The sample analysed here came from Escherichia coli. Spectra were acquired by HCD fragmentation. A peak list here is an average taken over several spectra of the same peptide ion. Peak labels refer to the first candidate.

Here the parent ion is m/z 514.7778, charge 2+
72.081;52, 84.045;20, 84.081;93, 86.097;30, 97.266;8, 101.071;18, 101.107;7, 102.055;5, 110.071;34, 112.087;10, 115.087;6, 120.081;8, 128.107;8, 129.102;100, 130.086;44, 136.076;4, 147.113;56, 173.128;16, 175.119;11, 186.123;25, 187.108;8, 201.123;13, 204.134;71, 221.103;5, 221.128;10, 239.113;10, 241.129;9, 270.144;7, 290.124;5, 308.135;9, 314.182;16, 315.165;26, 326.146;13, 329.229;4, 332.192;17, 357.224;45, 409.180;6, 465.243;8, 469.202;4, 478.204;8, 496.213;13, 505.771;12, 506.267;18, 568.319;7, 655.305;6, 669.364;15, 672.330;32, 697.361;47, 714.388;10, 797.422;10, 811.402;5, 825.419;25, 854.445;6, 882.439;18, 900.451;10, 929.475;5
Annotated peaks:
m/z 147.113: y1 +K
m/z 204.134: y2 +G
m/z 332.192: y3 +Q
m/z 672.330: y7
m/z 929.475: y9 +TR
m/z 465.243: y9^2
m/z 201.123: b2 +VT
m/z 357.224: b3 +R
m/z 568.319: b6 +PGG
m/z 697.361: b7 +E
m/z 825.419: b8 +Q
m/z 882.439: b9 +G
m/z 129.102: y1-H2O
m/z 130.086: y1-NH3
m/z 186.123: y2-H2O
m/z 187.108: y2-NH3
m/z 314.182: y3-H2O
m/z 315.165: y3-NH3
m/z 655.305: y7-NH3
m/z 811.402: y8-NH3
m/z 173.128: a2
m/z 329.229: a3
m/z 669.364: a7
m/z 797.422: a8
m/z 854.445: a9
m/z 505.771: parent-H2O^2
m/z 506.267: parent-NH3^2
m/z 469.202: internal PGGEQ
m/z 72.081: imm. V
m/z 84.045: imm. E-H2O
m/z 84.081: imm. K-NH3
m/z 101.071: imm. Q
m/z 101.107: imm. K
m/z 102.055: imm. E
m/z 112.087: imm. R-NH3
Candidate peptides:
1. VTRPGGEQGK | very strong, 99%
Chemical formula: C42H73N15O15 | Calculated monoisotopic mass: 1027.5411 Da | Cleavages seen: 7 of 9 | Protein match: Lipopolysaccharide export system protein LptA (lptA, P0ADV1)